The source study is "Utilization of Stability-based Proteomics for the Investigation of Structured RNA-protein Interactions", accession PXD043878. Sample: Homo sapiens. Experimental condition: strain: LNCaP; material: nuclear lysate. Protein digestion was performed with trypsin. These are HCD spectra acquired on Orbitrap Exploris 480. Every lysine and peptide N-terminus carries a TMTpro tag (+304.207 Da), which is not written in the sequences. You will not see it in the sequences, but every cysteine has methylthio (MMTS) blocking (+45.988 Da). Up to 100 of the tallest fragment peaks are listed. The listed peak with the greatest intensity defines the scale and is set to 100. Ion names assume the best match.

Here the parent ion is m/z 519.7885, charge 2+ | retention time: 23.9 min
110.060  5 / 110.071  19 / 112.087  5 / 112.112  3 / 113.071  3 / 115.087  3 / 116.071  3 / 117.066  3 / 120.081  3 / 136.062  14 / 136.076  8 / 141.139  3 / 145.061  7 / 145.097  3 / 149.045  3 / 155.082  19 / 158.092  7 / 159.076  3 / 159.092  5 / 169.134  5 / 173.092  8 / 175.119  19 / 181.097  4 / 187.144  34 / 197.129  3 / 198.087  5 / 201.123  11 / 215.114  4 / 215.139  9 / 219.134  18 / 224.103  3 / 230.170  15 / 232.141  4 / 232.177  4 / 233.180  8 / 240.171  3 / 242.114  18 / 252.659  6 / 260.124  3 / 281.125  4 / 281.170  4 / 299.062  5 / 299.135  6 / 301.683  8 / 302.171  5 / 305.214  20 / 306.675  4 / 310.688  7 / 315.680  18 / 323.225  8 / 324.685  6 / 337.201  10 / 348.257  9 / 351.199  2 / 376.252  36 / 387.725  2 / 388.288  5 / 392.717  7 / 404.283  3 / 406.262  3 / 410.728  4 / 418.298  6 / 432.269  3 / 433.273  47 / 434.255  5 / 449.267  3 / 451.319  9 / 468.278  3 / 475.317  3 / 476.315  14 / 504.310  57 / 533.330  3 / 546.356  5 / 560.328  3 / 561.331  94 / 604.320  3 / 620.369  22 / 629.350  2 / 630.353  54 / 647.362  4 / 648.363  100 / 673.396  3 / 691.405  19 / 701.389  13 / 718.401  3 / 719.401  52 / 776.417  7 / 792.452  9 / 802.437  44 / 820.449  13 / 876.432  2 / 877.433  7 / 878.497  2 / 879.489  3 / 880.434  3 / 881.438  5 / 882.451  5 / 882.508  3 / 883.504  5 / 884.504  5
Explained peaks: {"GS-CO internal": 117.07, "GS internal": 145.06, "AT-CO internal": 145.10, "AT-H2O internal": 155.08, "SA internal": 159.08, "AT internal": 173.09, "TL-CO internal": 187.14, "TL-H2O internal": 197.13, "y2-H2O": 201.12, "TL internal": 215.14, "y2": 219.13, "SAT-H2O internal": 242.11, "SAT internal": 260.12, "y3-H2O": 302.17, "whole tag": 305.21, "a1": 348.26, "b1": 376.25, "b2": 433.27, "a3": 476.32, "b3": 504.31, "b4": 561.33, "a5": 620.37, "b5-H2O": 630.35, "b5": 648.36, "a6": 691.41, "b6-H2O": 701.39, "b6": 719.40, "a7": 792.45, "b7-H2O": 802.44, "b7": 820.45}
Peptide matches:
* AGAGSATLS, 99%
Modified residues: only the fixed ones
Molecular formula: C37[13C]7H76N10[15N]2O16
Error: -5.1 ppm
Cleavages seen: 7 of 8
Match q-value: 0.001
Species: Homo sapiens
Precursor neutral mass: 1037.562 Da
Peptide ends: one end was not made by the enzyme